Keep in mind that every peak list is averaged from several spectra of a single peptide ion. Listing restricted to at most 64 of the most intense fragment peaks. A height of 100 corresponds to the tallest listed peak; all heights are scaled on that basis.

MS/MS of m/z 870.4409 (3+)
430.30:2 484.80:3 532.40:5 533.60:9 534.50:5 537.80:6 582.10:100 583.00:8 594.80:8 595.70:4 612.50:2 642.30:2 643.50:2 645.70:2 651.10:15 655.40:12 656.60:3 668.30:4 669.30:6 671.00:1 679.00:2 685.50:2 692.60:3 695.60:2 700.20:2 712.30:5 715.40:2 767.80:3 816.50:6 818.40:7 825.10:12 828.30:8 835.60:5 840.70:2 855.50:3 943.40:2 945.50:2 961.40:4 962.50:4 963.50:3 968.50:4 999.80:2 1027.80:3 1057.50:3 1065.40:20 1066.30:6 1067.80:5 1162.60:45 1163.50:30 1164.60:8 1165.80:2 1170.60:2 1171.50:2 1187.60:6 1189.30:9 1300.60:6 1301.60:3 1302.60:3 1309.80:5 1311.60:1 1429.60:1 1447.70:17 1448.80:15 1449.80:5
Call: EFVC(+57.02)RPGDILLFPPGEIHHYGR
Confidence in the match: 0.99
Alternative assignments: -
PTMs: carbamidomethylation on C4
Theoretical neutral mass: 2608.3009 Da
Explained intensity: 73%
Protein: Arabinose operon regulatory protein (araC, P0A9E0)
Matched peaks:
669.30	y5
968.50	y8
484.80	y8^2
1065.40	y9
533.60	y9^2
1162.60	y10
582.10	y10^2
655.40	y11^2
825.10	y14^2
961.40	b8
537.80	b9^2
1187.60	b10
1300.60	b11
651.10	b11^2
1447.70	b12
1189.30	b20^2
828.30	b7-H2O
1057.50	b9-NH3
1170.60	b10-NH3
818.40	a7
1066.30	y9 isotope
1163.50	y10 isotope
1171.50	b10-NH3 isotope
1301.60	b11 isotope
1448.80	b12 isotope

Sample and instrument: Sample origin: Escherichia coli. Fragmentation was carried out by CID. Fragment m/z values are accurate only to about 0.5.